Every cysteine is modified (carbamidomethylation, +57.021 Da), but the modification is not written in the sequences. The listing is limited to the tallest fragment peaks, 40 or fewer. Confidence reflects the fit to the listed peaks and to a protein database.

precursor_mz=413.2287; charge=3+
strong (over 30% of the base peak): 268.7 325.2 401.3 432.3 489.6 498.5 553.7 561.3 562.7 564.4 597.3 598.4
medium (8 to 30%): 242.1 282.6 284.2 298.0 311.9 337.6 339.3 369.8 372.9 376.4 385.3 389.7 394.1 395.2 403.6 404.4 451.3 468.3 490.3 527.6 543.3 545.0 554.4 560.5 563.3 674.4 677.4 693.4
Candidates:
1. IAHEILEYNK[Label:13C(6)15N(2)]	0.99
Formula: C50[13C]6H88N12[15N]2O17; Mass error: +3.9 ppm; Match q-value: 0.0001; Measured neutral mass: 1236.664 Da; Order not fixed by the main ion series: H3-E4, Y8-K10
Assigned peaks: 562.7 [y9++], 561.3 [y4], 564.4 [b5], 432.3 [y3], 527.6 [y8++], 674.4 [y5], 339.3 [b6++], 677.4 [b6], 543.3 [y4-H2O], 451.3 [b4], 282.6 [b5++]

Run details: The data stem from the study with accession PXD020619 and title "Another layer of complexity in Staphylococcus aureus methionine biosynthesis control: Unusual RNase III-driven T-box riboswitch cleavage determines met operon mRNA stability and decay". The sample derives from Staphylococcus aureus subsp. aureus str. Newman. Proteins were digested with trypsin. Fragmented using CID. Fragment m/z values are accurate only to about 0.5.